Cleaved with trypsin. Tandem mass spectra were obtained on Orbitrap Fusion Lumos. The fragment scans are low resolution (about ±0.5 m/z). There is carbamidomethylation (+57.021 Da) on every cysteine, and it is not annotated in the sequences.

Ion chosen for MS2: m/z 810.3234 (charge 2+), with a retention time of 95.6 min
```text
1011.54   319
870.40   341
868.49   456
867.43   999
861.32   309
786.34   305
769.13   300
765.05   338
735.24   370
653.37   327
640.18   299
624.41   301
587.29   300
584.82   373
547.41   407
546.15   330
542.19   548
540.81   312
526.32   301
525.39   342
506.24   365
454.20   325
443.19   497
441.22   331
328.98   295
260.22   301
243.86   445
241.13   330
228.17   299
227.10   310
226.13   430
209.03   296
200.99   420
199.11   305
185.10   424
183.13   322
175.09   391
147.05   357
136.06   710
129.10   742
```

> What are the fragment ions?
[(147.05, "y1 +K"), (260.22, "y2 +I"), (640.18, "y5 +VNS[+79.9663]"), (769.13, "y6 +E"), (129.10, "y1-H2O"), (328.98, "y3-H3PO4"), (542.19, "y5-H3PO4"), (786.34, "y7-H3PO4"), (1011.54, "y9-H3PO4"), (200.99, "a2")]

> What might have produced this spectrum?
{"IDDS[+79.9663]PQDEVNS[+79.9663]IK": "almost certain, 99%"}

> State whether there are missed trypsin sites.
No missed cleavages.

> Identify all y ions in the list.
y1, y2, y5 and y6.

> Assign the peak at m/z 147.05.
That's y1 at m/z 147.05, in other words the last residue (K), charge 1+.